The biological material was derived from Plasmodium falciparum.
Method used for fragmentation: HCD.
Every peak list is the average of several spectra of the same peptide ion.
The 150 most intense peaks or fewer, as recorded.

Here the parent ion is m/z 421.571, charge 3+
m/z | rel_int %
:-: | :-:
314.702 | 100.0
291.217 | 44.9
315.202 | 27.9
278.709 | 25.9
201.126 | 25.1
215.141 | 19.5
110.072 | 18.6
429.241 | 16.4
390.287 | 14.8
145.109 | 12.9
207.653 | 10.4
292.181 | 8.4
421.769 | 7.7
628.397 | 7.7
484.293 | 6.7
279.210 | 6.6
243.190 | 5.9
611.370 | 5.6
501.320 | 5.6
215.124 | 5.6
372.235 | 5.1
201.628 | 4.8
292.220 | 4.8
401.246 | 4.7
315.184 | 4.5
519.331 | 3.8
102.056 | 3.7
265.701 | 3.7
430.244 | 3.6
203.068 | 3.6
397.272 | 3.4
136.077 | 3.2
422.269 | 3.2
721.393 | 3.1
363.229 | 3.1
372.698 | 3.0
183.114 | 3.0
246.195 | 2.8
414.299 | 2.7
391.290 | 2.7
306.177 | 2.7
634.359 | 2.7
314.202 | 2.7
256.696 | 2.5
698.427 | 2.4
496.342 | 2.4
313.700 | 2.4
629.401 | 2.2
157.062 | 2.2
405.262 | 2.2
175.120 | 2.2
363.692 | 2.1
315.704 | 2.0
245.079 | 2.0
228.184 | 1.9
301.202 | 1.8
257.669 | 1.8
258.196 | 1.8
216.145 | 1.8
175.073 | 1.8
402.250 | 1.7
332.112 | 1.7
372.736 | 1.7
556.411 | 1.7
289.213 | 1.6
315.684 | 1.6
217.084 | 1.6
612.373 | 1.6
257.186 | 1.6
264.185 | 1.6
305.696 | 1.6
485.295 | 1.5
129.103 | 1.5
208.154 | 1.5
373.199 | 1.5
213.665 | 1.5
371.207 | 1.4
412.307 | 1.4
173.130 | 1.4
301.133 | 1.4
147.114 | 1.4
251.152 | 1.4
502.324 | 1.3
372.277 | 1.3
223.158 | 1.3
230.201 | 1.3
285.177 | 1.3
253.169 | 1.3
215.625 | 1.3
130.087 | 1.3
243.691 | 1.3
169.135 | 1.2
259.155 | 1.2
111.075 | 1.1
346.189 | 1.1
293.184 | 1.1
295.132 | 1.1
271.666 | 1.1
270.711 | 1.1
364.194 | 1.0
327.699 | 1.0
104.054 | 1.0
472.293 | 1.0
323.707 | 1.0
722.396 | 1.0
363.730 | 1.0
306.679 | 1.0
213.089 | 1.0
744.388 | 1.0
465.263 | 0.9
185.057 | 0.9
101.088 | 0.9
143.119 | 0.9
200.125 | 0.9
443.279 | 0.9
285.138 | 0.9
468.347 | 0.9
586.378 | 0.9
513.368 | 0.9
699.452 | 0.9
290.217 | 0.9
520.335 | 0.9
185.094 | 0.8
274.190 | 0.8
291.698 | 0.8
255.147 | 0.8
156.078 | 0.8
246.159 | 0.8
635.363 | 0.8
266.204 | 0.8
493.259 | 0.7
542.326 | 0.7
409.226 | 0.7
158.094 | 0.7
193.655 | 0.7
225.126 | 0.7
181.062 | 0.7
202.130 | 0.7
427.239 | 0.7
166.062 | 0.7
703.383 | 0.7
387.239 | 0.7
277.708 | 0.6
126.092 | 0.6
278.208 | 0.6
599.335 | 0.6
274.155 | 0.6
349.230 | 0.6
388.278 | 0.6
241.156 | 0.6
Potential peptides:
1. [+144.1021]-FHISDEVK[+144.1021] [very strong]
PTMs: an iTRAQ 4-plex tag on the N-terminus and an iTRAQ 4-plex tag on K8 | Theoretical neutral mass: 1261.6910 Da | Backbone bonds with an ion: 7 of 7 | Order taken from the database: none
Fragment ions: 291.22 y1, 110.07 imm. H, 429.24 b2, 390.29 y2, 145.11 intact tag, 292.18 b1, 501.32 y3-H2O, 215.12 b2++, 292.22 y1 iso1, 401.25 a2, 315.18 b4++, 519.33 y3, 102.06 imm. E, 430.24 b2 iso1, 721.39 y5, 372.70 b5++, 391.29 y2 iso1, 306.18 b4-H2O++, 634.36 y4, 363.69 b5-H2O++, 402.25 a2 iso1, 332.11 internal SDE, 315.68 b4++ iso1, 264.19 a1, 373.20 b5++ iso1, 502.32 y3-H2O iso1, 372.28 y2-H2O, 215.63 b2++ iso1, 111.08 imm. H iso1, 293.18 b1 iso1, 271.67 b3++, 364.19 b5-H2O++ iso1, 722.40 y5 iso1, 306.68 b4-H2O++ iso1, 744.39 b5, 520.34 y3 iso1, 274.19 y1-NH3, 635.36 y4 iso1, 542.33 b3, 409.23 y6-NH3++, 703.38 y5-H2O